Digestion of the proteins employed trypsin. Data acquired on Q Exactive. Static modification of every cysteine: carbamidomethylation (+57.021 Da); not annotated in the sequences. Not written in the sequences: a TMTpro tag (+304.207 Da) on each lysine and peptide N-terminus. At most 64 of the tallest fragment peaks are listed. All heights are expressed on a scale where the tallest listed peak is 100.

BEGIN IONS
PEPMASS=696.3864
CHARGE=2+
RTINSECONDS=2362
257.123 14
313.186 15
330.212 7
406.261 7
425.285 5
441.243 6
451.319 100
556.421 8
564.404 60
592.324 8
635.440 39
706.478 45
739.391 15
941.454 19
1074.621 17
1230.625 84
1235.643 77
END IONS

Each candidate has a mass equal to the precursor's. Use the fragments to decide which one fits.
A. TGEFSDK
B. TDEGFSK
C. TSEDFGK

Result: A, TGEFSDK.

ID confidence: 95%
Ion assignments: 406.26 b1; 451.32 y1; 592.32 b3; 739.39 b4; 941.45 b6